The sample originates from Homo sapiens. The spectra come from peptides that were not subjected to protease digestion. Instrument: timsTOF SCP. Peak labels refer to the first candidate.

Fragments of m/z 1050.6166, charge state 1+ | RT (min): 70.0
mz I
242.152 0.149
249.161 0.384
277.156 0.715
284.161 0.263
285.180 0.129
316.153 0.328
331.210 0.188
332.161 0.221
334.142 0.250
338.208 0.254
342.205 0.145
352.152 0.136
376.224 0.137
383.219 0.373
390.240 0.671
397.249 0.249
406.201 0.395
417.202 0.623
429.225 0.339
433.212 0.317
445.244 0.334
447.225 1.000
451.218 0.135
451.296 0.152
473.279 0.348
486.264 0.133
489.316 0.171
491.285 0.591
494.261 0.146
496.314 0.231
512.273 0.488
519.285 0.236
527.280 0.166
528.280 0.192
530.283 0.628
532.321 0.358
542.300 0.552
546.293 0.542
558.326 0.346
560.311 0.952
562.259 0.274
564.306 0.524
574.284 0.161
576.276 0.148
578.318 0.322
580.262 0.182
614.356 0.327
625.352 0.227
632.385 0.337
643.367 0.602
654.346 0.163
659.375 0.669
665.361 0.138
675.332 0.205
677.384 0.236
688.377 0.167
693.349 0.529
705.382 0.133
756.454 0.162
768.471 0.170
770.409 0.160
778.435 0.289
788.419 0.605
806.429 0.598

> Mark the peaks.
249.161 a2
277.156 b2
316.153 int. SVE
342.205 int. VEL
390.240 b3
417.202 int. TSVE
491.285 b4
578.318 b5
643.367 y6-H2O
659.375 b6-H2O
677.384 b6
756.454 y7-H2O
778.435 a7
788.419 b7-H2O
806.429 b7

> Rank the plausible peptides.
YLITSVELL (99%)